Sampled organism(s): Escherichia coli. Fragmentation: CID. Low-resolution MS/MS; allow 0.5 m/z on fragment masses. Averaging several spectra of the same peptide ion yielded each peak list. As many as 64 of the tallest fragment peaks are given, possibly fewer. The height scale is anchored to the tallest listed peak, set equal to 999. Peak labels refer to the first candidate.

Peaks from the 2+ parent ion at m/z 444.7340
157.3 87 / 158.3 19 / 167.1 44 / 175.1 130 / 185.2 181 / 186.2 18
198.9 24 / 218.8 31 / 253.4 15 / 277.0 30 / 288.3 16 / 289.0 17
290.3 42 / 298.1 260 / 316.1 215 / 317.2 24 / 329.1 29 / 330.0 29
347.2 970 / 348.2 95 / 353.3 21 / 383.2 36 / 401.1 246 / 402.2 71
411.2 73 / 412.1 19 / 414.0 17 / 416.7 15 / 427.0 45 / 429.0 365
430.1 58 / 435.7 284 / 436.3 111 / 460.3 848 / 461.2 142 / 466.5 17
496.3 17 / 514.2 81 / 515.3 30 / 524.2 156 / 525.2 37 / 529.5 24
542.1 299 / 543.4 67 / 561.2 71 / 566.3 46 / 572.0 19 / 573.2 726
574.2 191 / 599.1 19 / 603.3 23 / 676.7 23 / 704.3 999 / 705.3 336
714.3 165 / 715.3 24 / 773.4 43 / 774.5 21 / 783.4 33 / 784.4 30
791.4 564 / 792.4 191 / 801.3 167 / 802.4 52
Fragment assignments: 175.1 -> y1; 290.3 -> y2; 347.2 -> y3; 460.3 -> y4; 573.2 -> y5; 704.3 -> y6; 791.4 -> y7; 185.2 -> b2; 316.1 -> b3; 429.0 -> b4; 542.1 -> b5; 714.3 -> b7; 329.1 -> y3-H2O; 773.4 -> y7-H2O; 167.1 -> b2-H2O; 298.1 -> b3-H2O; 411.2 -> b4-H2O; 524.2 -> b5-H2O; 435.7 -> prec-H2O++; 412.1 -> b4-H2O M+1; 430.1 -> b4 M+1; 461.2 -> y4 M+1; 525.2 -> b5-H2O M+1; 574.2 -> y5 M+1; 705.3 -> y6 M+1; 715.3 -> b7 M+1; 792.4 -> y7 M+1
Candidate: PSMLLGDR
P(correct): 99%
Source protein: Putative NAD(P)-binding protein YraR (yraR, P45469)
Position in protein: 146-153